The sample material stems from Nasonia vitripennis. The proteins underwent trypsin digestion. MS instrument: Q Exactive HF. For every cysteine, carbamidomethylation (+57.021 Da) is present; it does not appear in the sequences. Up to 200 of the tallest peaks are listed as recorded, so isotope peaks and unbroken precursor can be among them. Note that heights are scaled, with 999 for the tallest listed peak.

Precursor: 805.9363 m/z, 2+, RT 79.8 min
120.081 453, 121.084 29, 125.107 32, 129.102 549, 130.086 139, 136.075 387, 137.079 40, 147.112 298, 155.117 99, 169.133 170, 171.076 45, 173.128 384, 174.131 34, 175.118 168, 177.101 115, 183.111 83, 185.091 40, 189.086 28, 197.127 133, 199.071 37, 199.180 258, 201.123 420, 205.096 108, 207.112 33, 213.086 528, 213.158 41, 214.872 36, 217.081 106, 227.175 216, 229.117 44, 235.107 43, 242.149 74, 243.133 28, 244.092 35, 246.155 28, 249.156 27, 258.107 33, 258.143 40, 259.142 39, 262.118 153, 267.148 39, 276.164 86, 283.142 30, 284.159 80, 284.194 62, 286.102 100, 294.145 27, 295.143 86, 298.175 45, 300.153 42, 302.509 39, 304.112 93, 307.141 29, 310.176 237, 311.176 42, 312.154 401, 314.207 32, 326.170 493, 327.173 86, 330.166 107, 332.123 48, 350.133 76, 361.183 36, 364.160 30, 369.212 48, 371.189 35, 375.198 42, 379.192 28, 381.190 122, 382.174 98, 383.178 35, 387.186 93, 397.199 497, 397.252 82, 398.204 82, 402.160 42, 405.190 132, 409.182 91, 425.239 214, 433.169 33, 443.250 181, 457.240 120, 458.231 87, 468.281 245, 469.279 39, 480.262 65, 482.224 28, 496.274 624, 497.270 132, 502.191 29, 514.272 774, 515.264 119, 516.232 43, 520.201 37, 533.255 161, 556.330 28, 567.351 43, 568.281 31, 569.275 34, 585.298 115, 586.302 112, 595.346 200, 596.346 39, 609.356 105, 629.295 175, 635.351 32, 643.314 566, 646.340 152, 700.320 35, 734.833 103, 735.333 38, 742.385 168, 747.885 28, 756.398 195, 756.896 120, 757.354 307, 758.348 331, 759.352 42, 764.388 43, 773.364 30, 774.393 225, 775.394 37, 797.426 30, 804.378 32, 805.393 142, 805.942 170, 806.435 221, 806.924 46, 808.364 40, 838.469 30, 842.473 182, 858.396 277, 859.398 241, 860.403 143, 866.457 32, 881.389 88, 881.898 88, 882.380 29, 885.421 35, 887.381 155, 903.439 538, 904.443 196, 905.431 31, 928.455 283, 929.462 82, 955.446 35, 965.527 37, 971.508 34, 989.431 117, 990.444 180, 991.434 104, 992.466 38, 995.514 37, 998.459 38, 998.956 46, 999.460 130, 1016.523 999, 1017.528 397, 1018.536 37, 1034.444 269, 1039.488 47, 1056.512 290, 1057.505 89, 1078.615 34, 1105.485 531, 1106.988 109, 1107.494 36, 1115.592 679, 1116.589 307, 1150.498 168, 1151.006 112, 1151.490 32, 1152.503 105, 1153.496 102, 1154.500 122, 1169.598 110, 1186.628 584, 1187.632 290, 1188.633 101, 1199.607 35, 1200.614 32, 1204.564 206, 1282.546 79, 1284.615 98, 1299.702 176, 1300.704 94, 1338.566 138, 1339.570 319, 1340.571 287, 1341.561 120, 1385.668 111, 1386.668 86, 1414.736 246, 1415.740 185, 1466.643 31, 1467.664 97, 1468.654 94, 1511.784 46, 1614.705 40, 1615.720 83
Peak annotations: 1016.523 = y8, 1115.592 = y9, 496.274 = b5, 1186.628 = y10, 129.102 = y1-H2O, 903.439 = y7, 326.170 = int PDL, 312.154 = b3, 1017.528 = y8 iso1, 1116.589 = y9 iso1, 147.112 = y1, 1187.632 = y10 iso1, 1414.736 = y12, 468.281 = a5, 774.393 = y6, 425.239 = b4, 595.346 = b6, 904.443 = y7 iso1, 756.398 = y13 2+, 1415.740 = y12 iso1, 1299.702 = y11, 169.133 = a2, 533.255 = y4, 646.340 = y5, 130.086 = y1-NH3, 197.127 = b2, 756.896 = y13 2+ iso1, 585.298 = y10-NH3 2+, 1169.598 = y10-NH3, 609.356 = int PDLAVL, 1188.633 = y10 iso2, 1300.704 = y11 iso1, 387.186 = y3-H2O, 327.173 = int PDL iso1, 284.159 = a3, 284.194 = int LAV, 1511.784 = y13, 516.232 = y4-NH3, 567.351 = a6, 300.153 = int DLA, 258.143 = y2-H2O, 596.346 = b6 iso1, 965.527 = b9, 1018.536 = y8 iso2, 775.394 = y6 iso1, 371.189 = int LEQ, 885.421 = y7-H2O, 1078.615 = b10, 797.426 = parent-NH3 2+, 747.885 = y13-NH3 2+, 294.145 = b3-H2O
Potential peptides:
1) VPDLAVLEQLQEEK (confidence 99%)
Molecular formula: C71H119N17O25
Monoisotopic mass: 1609.8563 Da
Error: +1.1 ppm
Order not fixed by the main ion series: Q11-E13
Apparently also in the isolation window: GFGFVAFEDPNAADR (2+), giving 175.118 = y1, 205.096 = b2, 262.118 = b3, 361.183 = y3, 409.182 = b4, 643.314 = y6, 887.381 = y8, 1034.444 = y9, 1105.485 = y10